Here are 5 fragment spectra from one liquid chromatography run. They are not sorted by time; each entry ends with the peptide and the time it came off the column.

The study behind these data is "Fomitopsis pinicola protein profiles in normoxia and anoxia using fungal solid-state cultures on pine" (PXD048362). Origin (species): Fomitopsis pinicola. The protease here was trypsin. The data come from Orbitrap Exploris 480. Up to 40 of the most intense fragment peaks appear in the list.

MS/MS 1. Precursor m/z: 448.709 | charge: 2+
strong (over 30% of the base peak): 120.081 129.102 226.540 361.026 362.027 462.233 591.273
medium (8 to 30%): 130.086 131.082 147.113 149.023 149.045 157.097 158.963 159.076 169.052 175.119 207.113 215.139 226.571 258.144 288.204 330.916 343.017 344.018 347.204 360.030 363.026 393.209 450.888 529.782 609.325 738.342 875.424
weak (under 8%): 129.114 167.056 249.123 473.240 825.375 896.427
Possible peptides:
- ASFEDTAR - 0.99
Assigned peaks: imm. F (120.081), imm. R (129.114), a2 (131.082), b2 (159.076), y1 (175.119), y3 (347.204), y4 (462.233), y5 (591.273), y6 (738.342), y7 (825.375)
RT (min): 17.7

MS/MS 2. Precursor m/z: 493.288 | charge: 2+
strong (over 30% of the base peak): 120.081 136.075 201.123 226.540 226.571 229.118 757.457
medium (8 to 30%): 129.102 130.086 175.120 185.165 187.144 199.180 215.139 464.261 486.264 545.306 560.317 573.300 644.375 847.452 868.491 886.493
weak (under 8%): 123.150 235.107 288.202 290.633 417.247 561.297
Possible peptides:
- VELVQELR - 0.99
Assigned peaks: y1 (175.120), a2 (201.123), b2 (229.118), y2 (288.202), y3 (417.247), y4 (545.306), y5 (644.375), y6 (757.457), y7-18 (868.491), y7 (886.493)
RT (min): 46.0

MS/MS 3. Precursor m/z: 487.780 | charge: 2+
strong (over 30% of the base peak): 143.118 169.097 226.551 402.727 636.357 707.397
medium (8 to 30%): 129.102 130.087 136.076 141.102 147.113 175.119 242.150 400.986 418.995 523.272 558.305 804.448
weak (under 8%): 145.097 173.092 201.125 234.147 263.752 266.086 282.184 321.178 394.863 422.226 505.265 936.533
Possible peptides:
- GIPAITTSSK - 0.99
Assigned peaks: y1-18 (129.102), y1-17 (130.087), int. PA-28 (141.102), a2 (143.118), y1 (147.113), int. PA (169.097), y2 (234.147), int. IPA (282.184), y3 (321.178), y8^2+ (402.727), y4 (422.226), y5-18 (505.265), y5 (523.272), y6 (636.357), y7 (707.397), y8 (804.448)
RT (min): 29.2

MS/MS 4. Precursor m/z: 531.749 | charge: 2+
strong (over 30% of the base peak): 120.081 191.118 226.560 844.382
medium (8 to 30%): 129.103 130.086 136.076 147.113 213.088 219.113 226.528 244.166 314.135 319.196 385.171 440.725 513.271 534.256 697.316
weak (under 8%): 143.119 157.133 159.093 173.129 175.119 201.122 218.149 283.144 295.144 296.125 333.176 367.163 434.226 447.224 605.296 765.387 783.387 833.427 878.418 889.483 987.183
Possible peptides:
- AFFYSNGEK - 0.99
Assigned peaks: imm. F (120.081), y1-18 (129.103), y1-17 (130.086), imm. Y (136.076), y1 (147.113), a2 (191.118), b2 (219.113), int. FF (295.144), y3 (333.176), y4 (447.224), y5 (534.256), y6 (697.316), y7 (844.382)
RT (min): 36.6

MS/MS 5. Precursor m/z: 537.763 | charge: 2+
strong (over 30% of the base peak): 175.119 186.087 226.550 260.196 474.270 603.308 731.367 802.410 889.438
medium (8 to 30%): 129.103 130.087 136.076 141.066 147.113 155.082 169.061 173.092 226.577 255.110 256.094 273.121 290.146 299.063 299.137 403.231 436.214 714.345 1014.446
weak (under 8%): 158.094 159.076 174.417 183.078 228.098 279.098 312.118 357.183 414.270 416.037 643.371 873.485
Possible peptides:
- ANSAQEAIDR - 0.99
Assigned peaks: int. SA-18 (141.066), a2 (158.094), int. SA (159.076), b2-17 (169.061), y1 (175.119), b2 (186.087), b3-18 (255.110), b3-17 (256.094), b3 (273.121), y2 (290.146), y6-18^2+ (357.183), y3 (403.231), y8-18^2+ (436.214), y4 (474.270), y5 (603.308), y6-17 (714.345), y6 (731.367), y7 (802.410), y8 (889.438)
RT (min): 15.2